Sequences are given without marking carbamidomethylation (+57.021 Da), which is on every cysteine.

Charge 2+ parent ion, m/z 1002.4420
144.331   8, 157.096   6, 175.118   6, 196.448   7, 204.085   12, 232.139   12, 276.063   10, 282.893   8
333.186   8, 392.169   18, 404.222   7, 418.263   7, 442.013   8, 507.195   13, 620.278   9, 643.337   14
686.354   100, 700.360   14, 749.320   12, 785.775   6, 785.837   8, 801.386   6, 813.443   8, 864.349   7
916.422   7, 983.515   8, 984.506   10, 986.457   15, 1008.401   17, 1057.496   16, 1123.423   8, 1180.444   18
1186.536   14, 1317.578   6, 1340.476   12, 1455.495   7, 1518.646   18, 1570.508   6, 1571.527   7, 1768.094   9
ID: VGAEEGGSMEAANDPGQATGR
Match confidence: 99%
Other candidates: none close
Modified residues: none
Formula: C78H126N26O34S
Calculated monoisotopic mass: 2002.8650 Da
Precursor mass error: +2.2 ppm
Matched intensity: 43%
Backbone bonds with an ion: 12 of 20
Organism: Sparus aurata
Fragment annotation:
- b2, 157.096
- y1, 175.118
- y2, 232.139
- y3, 333.186
- y4, 404.222
- y7, 686.354
- y8, 801.386
- y10, 986.457
- y11, 1057.496
- y12, 1186.536
- y13, 1317.578
- y16, 1518.646

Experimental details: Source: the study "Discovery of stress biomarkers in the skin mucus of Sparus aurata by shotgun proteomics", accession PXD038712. Biological source: Sparus aurata. Sample details: material: skin mucus; treatment: hypoxia. Digest: trypsin. Run on Q Exactive.